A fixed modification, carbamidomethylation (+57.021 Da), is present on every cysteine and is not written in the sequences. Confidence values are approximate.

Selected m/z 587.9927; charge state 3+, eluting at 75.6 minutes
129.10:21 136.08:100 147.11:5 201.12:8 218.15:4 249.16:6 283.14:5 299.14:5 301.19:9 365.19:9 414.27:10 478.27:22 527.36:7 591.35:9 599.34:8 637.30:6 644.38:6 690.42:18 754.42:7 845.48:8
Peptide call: DLKELVFYYLIM[+15.9949]AK
How sure: almost certain, 99%
Modifications: oxidation on M12; Error: +7.9 ppm; Matched intensity: 90%; Bonds covered: 8 of 13; Measured neutral mass: 1760.956 Da; Stretches of unproven order: D1-L5, V6-F7
Ions assigned: [(147.11, "y1"), (218.15, "y2"), (365.19, "y3"), (478.27, "y4"), (591.35, "y5"), (754.42, "y6"), (599.34, "b5"), (845.48, "b7"), (129.10, "y1-H2O"), (301.19, "y3-CH4SO"), (414.27, "y4-CH4SO"), (527.36, "y5-CH4SO"), (690.42, "y6-CH4SO"), (201.12, "a2"), (136.08, "immonium Y")]

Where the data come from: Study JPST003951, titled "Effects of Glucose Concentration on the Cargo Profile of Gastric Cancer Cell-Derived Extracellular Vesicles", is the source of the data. The specimen is from Mus musculus. Sample conditions: strain: GAN-KP gastric cancer cells; material: extracellular vesicles from conditioned medium. Cleavage enzyme: trypsin. Mass spectrometer: Q Exactive.